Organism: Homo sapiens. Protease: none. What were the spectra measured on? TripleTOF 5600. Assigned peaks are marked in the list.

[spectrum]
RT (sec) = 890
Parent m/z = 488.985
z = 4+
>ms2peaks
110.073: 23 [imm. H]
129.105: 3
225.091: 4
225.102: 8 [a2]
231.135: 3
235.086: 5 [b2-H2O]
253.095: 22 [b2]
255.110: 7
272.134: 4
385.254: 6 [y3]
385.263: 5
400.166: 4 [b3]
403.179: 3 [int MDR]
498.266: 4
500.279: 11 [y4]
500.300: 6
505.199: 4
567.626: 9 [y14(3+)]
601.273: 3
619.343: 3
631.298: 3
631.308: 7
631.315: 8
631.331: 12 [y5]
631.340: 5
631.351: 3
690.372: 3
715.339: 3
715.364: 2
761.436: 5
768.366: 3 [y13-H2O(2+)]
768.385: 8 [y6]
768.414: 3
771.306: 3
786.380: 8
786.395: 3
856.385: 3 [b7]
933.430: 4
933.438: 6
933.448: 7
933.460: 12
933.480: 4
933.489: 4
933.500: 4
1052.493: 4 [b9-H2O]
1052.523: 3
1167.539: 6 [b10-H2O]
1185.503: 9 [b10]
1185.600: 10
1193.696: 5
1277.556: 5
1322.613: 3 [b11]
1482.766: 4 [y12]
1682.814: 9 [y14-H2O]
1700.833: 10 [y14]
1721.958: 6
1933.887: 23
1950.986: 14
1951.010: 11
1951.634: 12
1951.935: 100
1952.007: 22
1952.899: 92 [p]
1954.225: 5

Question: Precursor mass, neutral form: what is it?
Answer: Applying (m/z − 1.00728) × 4 yields 1951.911 Da.

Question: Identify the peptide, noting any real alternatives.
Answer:
* DHFANRDITDHMDRLP, very high

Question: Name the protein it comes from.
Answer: Neurogenic locus notch homolog protein 1 (NOTCH1, P46531), residues 2082 to 2097; it is shared, with other genes numbering 1.